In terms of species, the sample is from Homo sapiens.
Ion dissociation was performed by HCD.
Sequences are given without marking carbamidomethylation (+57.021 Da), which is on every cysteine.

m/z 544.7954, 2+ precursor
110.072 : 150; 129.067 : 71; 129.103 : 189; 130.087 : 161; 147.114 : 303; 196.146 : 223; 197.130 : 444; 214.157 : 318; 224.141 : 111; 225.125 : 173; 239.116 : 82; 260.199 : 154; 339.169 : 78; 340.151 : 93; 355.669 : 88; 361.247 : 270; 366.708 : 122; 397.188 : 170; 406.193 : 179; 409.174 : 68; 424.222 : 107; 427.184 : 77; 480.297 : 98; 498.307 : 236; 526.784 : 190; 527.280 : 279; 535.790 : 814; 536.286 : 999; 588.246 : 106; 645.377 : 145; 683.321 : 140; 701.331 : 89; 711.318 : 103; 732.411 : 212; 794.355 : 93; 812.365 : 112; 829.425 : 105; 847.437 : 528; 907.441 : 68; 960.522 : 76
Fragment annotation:
y1 +K: 147.114
y2 +L: 260.199
y3 +T: 361.247
y4 +H: 498.307
y5 +F: 645.377
y6 +S: 732.411
y6^2+: 366.708
y7 +D: 847.437
y7^2+: 424.222
y8 +L: 960.522
y1-H2O: 129.103
y1-NH3: 130.087
y4-H2O: 480.297
y7-H2O: 829.425
b2-H2O: 224.141
b2-NH3: 225.125
b3-H2O: 339.169
b3-NH3: 340.151
b4-NH3: 427.184
b6-NH3: 711.318
b6-H2O^2+: 355.669
b7-NH3: 812.365
b7-H2O^2+: 406.193
a2: 214.157
parent-H2O^2+: 535.790
parent-NH3^2+: 536.286
internal HT: 239.116
Imm-H: 110.072
Peptide: QLDSFHTLK - very high, 99%
Modified residues: none
Matched intensity: 76%
Bond coverage: 8 of 8
Protein match: Toll-like receptor 2 (TLR2, O60603)
Position in protein: 518-526
Protein's organism: Homo sapiens